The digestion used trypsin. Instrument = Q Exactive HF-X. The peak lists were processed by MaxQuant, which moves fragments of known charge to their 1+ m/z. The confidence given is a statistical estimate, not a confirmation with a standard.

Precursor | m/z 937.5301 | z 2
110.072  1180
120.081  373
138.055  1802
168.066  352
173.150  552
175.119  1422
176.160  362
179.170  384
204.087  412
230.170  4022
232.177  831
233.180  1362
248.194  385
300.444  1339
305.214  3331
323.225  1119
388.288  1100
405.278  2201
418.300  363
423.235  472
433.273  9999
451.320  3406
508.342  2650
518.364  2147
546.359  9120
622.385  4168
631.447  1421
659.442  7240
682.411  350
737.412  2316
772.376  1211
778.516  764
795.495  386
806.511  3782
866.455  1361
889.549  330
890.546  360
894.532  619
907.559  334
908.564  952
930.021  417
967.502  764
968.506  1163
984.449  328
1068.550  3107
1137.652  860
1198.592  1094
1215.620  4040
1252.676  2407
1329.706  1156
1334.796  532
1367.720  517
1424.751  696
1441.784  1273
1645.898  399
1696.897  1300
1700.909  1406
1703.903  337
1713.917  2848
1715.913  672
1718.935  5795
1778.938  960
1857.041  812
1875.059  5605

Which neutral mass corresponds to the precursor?
The expression (m/z − 1.00728) × 2 evaluates to 1873.046 Da.

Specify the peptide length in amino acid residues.
11 residues in total.

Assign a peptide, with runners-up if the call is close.
(tmtpro)-QLIFTTEDNGK(tmtpro)
Match confidence: very strong, 99%
Not ruled out: -

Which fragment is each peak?
ion	m/z
b1	433.273
b2	546.359
b3	659.442
y3	622.385
y8	1215.620
b4	806.511
y1	451.320
tag ion	305.214
y7	1068.550
y2	508.342
b8	1252.676
y4	737.412
a1	405.278
a2	518.364
a3	631.447
y5	866.455
y10	1441.784
y8-NH3	1198.592
b7	1137.652
y6	967.502
a4	778.516
y10-NH3	1424.751
imm F	120.081
b5-H2O isotope	890.546
b5	907.559
b5-H2O	889.549